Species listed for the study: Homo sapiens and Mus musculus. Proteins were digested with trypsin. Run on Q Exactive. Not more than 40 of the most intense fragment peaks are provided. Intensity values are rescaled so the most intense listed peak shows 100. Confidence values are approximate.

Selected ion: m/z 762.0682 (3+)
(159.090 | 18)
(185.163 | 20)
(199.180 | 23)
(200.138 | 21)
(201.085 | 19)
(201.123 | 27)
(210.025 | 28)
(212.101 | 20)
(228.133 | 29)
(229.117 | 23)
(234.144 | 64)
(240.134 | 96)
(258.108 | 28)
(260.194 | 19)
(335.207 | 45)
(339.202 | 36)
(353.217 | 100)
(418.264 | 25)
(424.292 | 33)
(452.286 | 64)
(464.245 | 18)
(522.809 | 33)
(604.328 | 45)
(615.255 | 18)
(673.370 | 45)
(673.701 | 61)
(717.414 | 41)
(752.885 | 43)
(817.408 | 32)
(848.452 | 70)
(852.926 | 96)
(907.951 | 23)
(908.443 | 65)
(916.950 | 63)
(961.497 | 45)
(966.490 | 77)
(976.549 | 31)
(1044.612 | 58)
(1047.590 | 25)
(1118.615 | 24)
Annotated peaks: 234.14 y2 +SK | 418.26 y4 +AL | 604.33 y6 +GE | 717.41 y7 +L | 848.45 y8 +M | 976.55 y9 +K | 1047.59 y10 +A | 1118.62 y11 +A | 752.89 y15(2+) | 817.41 y16(2+) +E | 852.93 y17(2+) +A | 916.95 y18(2+) +Q | 240.13 b2 +[-17.0265]-QK | 353.22 b3 +I | 452.29 b4 +V | 966.49 b9 | 201.12 y4-NH3(2+) | 907.95 y18-H2O(2+) | 908.44 y18-NH3(2+) | 335.21 b3-H2O | 424.29 a4 | 200.14 int. AK | 201.09 int. AE | 228.13 int. VQ | 258.11 int. AEG
Rank 1: [-17.0265]-QKIVQAEGEAEAAKMLGEALSK
Chance of being right: 99%
Chemical formula: C98H166N26O34S
Monoisotopic mass: 2283.1780 Da
Precursor error: +2.1 ppm
Matched intensity: 72%
Organism: Homo sapiens
Precursor neutral mass: 2283.183 Da